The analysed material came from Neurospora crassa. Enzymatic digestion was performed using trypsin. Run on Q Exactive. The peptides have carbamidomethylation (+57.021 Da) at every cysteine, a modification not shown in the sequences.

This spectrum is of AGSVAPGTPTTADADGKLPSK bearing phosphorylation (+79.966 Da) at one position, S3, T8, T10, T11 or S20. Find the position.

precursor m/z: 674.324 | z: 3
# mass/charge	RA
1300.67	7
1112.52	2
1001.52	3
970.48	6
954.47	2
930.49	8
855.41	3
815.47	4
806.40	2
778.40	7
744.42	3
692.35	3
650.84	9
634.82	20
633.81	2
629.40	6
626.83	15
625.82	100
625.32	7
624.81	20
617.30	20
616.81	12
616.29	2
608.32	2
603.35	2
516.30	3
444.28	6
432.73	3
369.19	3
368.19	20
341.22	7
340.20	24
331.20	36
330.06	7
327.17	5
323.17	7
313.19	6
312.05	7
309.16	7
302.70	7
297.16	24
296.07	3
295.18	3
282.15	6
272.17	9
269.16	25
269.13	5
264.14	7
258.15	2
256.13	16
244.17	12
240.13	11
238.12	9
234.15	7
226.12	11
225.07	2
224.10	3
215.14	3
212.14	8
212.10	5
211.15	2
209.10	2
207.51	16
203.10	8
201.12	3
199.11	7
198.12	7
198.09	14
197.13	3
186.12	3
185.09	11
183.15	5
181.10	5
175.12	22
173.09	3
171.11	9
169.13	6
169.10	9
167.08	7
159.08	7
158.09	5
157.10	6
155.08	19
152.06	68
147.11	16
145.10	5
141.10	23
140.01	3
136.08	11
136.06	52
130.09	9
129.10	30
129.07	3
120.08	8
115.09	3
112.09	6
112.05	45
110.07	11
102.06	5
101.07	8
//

The residue carrying it is S3: AGS(ph)VAPGTPTTADADGKLPSK. With the modification on S3 there is a fit to b3 at 296.07 and y16++ at 778.40; with it on T8 there is not. The ions y13++ at 650.84, y16++ at 778.40 and y13 at 1300.67 fit S3 and not T10. The assignment to S3 agrees with y13++ at 650.84, y16++ at 778.40 and y13 at 1300.67, while the assignment to T11 does not.

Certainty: 98%
Ions assigned:
a2	101.07
b2	129.07
y1-H2O	129.10
y1-NH3	130.09
y1	147.11
y3-H2O++	157.10
b3-H3PO4	198.09
y2	234.15
b3	296.07
b4-H3PO4	297.16
y3-H2O	313.19
y3	331.20
b5-H3PO4	368.19
y4	444.28
y6	629.40
y13++	650.84
y14-H2O++	692.35
y7	744.42
y16++	778.40
y8	815.47
y9	930.49
y10	1001.52
y13	1300.67